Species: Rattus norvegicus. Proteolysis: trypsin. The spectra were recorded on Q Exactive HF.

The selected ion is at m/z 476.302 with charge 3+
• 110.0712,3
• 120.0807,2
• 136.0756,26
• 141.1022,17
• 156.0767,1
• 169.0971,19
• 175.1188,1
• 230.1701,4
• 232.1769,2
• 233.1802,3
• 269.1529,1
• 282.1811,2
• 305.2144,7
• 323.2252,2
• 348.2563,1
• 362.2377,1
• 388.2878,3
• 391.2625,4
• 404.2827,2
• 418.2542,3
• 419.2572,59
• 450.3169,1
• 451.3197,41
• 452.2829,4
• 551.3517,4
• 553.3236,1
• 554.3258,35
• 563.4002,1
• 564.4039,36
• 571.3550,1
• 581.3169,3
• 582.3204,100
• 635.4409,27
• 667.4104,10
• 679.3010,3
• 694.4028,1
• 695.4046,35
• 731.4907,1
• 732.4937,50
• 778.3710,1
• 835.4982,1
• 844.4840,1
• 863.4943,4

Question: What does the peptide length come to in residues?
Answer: A total of 7 residues.

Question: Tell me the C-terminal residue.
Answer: Lysine [K].

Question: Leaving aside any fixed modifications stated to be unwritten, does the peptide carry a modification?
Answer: Yes, this peptide carries a TMTpro tag on the N-terminus and a TMTpro tag on K7.

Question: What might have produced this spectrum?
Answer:
#1 (tmtpro)-NYLPALK(tmtpro): 99%

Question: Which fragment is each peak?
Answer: imm Y (136.0756) | int(PA-28) (141.1022) | int(PA) (169.0971) | int(LPA) (282.1811) | intact tag (305.2144) | a1 (391.2625) | b1 (419.2572) | y1 (451.3197) | a2 (554.3258) | y2 (564.4039) | b2 (582.3204) | y3 (635.4409) | a3 (667.4104) | b3 (695.4046) | y4 (732.4937) | a5 (835.4982) | b5 (863.4943)

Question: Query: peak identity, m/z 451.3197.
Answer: mz=451.3197; ion=y1; description=the last residue (K), charge 1+

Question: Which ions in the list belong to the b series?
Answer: b1, b2, b3 and b5.

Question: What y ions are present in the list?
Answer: y1, y2, y3 and y4.

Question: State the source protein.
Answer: Vacuolar protein sorting 13 homolog A (Vps13a, A0A8I5ZVN0), residues 3040 to 3046 (other genes whose proteins hold it: 2).